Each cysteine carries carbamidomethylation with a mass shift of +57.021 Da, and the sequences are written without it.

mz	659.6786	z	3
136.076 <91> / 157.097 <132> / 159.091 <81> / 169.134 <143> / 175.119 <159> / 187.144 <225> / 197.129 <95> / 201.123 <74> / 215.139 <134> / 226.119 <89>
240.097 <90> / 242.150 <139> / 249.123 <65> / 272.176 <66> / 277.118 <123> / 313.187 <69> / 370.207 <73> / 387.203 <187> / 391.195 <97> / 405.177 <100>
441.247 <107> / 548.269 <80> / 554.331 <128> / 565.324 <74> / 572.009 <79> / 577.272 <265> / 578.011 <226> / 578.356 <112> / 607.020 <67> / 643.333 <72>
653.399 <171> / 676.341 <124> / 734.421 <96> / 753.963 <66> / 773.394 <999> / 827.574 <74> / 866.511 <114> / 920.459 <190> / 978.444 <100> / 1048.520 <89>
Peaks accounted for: 175.12 y1, 391.20 y3, 577.27 y4, 676.34 y5, 773.39 y6, 387.20 y6 2+, 920.46 y7, 1048.52 y8, 242.15 b2, 370.21 b3, 441.25 b4, 554.33 b5, 653.40 b6, 169.13 internal-PV-CO, 197.13 internal-PV, 249.12 internal-FE-CO, 277.12 internal-FE, 313.19 internal-QAL, 405.18 internal-FEQ, 159.09 Imm-W
Leading candidate: LQQALVFEQFPVWSER
P(correct): 99%
Modified residues: none; Molecular formula: C93H137N23O25; Precursor error: -0.8 ppm; From protein: ER membrane protein complex subunit 10 (PSYICH_LOCUS12858, A0A9P0GIR4); Position in protein: 68-83; Taxon: Psylliodes chrysocephalus; Measured neutral mass: 1976.014 Da

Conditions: organism=Psylliodes chrysocephalus. Proteolytic enzyme: trypsin. Instrument: Q Exactive (fragmentation by HCD).